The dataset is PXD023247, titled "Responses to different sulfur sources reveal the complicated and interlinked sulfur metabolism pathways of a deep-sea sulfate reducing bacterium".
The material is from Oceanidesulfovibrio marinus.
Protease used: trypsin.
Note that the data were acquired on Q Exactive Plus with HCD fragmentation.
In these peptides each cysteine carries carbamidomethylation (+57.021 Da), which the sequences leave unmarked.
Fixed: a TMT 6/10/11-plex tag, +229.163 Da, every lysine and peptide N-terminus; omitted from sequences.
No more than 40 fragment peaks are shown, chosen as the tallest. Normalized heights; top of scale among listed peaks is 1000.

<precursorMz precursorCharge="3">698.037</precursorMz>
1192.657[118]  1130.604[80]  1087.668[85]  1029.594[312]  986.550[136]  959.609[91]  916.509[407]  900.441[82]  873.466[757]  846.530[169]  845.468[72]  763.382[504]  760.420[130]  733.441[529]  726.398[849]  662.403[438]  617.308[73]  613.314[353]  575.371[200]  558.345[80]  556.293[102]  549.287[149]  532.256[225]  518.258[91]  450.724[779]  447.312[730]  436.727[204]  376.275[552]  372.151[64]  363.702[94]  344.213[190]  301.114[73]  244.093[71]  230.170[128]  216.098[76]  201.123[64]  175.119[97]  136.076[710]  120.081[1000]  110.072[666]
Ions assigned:
* 175.119 = y1
* 760.420 = y6
* 916.509 = y8
* 1029.594 = y9
* 1192.657 = y10
* 549.287 = b3
* 763.382 = b5
* 900.441 = b6
* 450.724 = b6²⁺
* 532.256 = b7²⁺
* 617.308 = b9²⁺
* 201.123 = int. VT
* 110.072 = Imm-H
* 120.081 = Imm-F
* 136.076 = Imm-Y
* 230.170 = tag ion
Candidate: GFDVDHYLGVTEEILR (0.99)
Mods: only the fixed ones
Theoretical neutral mass: 2091.0840 Da
Share of listed intensity explained: 47%
Bonds covered: 8 of 15
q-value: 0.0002
Stretches of unproven order: G1-D3, V4-D5, T11-L15
Likely co-fragmented peptide: NPDGLFISGYYNEGALIASQAK (4+, m/z 697.38): y1 376.275, y2 447.312, b3 556.293, y3 575.371, b4 613.314, y4 662.403, b5 726.398, y5 733.441, y6 846.530, b6 873.466, y7 959.609, b7 986.550, y9 1087.668, b9 1130.604